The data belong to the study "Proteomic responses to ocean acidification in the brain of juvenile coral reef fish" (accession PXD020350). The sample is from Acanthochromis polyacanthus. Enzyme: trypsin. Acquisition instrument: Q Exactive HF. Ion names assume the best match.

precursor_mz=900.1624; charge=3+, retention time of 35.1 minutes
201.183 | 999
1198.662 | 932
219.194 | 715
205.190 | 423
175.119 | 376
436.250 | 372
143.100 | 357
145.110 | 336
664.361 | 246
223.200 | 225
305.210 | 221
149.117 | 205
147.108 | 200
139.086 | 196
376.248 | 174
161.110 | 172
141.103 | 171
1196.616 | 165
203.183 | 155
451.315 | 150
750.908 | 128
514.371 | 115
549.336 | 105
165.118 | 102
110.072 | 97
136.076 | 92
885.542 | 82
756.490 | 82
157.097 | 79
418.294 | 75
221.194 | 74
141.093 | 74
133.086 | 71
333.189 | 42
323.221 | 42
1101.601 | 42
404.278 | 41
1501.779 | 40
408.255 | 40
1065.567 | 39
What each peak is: 175.119 -> y1, 514.371 -> y4, 756.490 -> y6, 885.542 -> y7, 1101.601 -> y9, 1198.662 -> y10, 1501.779 -> y13, 436.250 -> b1, 549.336 -> b2, 664.361 -> b3, 750.908 -> b8^2, 408.255 -> a1, 305.210 -> intact tag
Top candidate: (itraq8)-MIDK(itraq8)TSTDPSEEIEILLR
Confidence: confident, 99%
Molecular formula: C103[13C]14H200N28[15N]2O39S | Theoretical neutral mass: 2697.4720 Da | Error: -2.5 ppm | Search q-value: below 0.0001 | Source protein: Ribosomal protein S6 kinase (A0A3Q1F4H5) | Protein positions: 448-465 | Taxon: Acanthochromis polyacanthus | Residues the ladder does not order: K4-T5, S6-D8, S10-E11, I13-E14